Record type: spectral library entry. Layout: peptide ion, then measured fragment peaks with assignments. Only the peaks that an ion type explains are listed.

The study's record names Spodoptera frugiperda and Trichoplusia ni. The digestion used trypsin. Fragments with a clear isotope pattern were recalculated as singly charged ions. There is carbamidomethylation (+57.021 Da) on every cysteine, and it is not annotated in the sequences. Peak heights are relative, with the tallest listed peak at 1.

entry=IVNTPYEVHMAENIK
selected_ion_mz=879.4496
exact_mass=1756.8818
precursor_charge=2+
147.112 <0.028>(y1) 185.165 <0.235>(a2) 188.103 <0.044>(NT-CO internal) 213.160 <0.203>(b2) 216.099 <0.095>(NT internal) 315.168 <0.031>(VNT internal)
327.203 <0.099>(b3) 428.253 <0.029>(b4) 574.321 <0.044>(y5) 705.367 <0.092>(y6) 716.353 <0.032>(y12 2+) 757.333 <0.044>(PYEVHM internal)
842.420 <0.183>(y7) 941.496 <0.045>(y8) 1233.587 <0.037>(y10) 1330.647 <1.000>(y11) 1431.680 <0.029>(y12) 1545.743 <0.083>(y13)
Probability: 99%

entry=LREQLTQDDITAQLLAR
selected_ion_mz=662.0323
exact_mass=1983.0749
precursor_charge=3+
145.097 <0.023>(TA-CO internal) 173.092 <0.022>(TA internal) 175.119 <0.073>(y1) 197.128 <0.018>(LT-H2O internal) 200.103 <0.018>(AQ internal) 215.138 <0.017>(LT internal)
229.127 <0.019>(y2-NH3) 230.114 <0.034>(TQ internal) 231.061 <0.013>(DD internal) 244.093 <0.020>(QD internal) 246.157 <0.083>(y2) 253.167 <0.029>(b2-NH3)
270.192 <0.016>(b2) 301.151 <0.022>(TAQ internal) 345.141 <0.020>(TQD internal) 359.120 <0.040>(QDD internal) 359.240 <0.120>(y3) 399.236 <0.014>(b3)
460.167 <0.051>(TQDD internal) 472.324 <0.173>(y4) 492.759 <0.015>(b8 2+) 499.301 <0.014>(a4) 527.296 <0.127>(b4) 583.361 <0.039>(y5-NH3)
600.383 <0.280>(y5) 612.385 <0.086>(a5) 623.350 <0.015>(b5-NH3) 640.379 <0.247>(b5) 671.421 <0.418>(y6) 713.430 <0.026>(a6)
723.414 <0.100>(b6-H2O) 741.428 <0.215>(b6) 772.469 <0.957>(y7) 841.486 <0.023>(a7) 869.489 <0.076>(b7) 885.553 <0.142>(y8)
984.514 <0.108>(b8) 1000.579 <0.116>(y9) 1081.529 <0.069>(b9-H2O) 1082.517 <0.070>(b9-NH3) 1099.539 <1.000>(b9) 1115.606 <0.194>(y10)
1212.623 <0.127>(b10) 1226.647 <0.017>(y11-NH3) 1243.665 <0.023>(y11) 1295.665 <0.058>(b11-H2O) 1296.651 <0.016>(b11-NH3) 1313.669 <0.067>(b11)
Probability: 98%

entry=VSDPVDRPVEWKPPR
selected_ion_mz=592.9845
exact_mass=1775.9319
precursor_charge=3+
159.113 <0.032>(a2) 187.108 <0.036>(b2) 284.125 <0.025>(b3-H2O) 302.134 <0.013>(b3) 342.202 <0.011>(y5 2+) 369.224 <0.069>(y3)
497.320 <0.013>(y4) 582.833 <0.040>(y9 2+) 683.402 <0.019>(y5) 729.901 <0.013>(y12-NH3 2+) 787.399 <0.021>(y13-NH3 2+) 1094.553 <0.029>(b10)
1279.686 <0.036>(y10) 1378.766 <0.044>(y11) 1475.814 <1.000>(y12) 1590.840 <0.339>(y13) 1659.861 <0.022>(y14-H2O) 1677.871 <0.450>(y14)
Probability: 99%